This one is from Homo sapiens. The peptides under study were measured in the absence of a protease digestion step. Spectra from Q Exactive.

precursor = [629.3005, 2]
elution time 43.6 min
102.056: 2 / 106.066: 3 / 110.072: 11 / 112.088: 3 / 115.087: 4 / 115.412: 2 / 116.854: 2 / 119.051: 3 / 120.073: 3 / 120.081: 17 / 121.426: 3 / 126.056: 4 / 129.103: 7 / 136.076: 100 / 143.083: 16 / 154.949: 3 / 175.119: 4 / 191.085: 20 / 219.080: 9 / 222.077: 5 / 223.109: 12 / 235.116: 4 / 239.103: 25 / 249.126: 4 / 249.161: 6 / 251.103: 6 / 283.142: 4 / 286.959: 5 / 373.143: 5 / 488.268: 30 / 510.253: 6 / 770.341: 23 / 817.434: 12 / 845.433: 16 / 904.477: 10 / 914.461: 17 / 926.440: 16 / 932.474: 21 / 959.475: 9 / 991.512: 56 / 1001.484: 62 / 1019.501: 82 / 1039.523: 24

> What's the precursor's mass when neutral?
Applying (m/z − 1.00728) × 2 yields 1256.586 Da.

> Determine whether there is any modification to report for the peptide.
None.

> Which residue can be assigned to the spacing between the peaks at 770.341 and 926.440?
The peaks are 156.099 apart, matching arginine (R) with residue mass 156.101.

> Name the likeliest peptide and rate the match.
SMIRPPYSSYG
Confidence: firm
Runners-up: none

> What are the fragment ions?
y_2 = 239.103, y_7 = 770.341, y_8 = 926.440, y_9 = 1039.523, b_2 = 219.080, b_4 = 488.268, b_7 = 845.433, b_8 = 932.474, b_9 = 1019.501, b_9++ = 510.253, b_8-H2O = 914.461, b_9-H2O = 1001.484, a_2 = 191.085, a_8 = 904.477, a_9 = 991.512, YS-CO internal = 223.109, YS internal = 251.103, imm. R-NH3 = 112.088, imm. Y = 136.076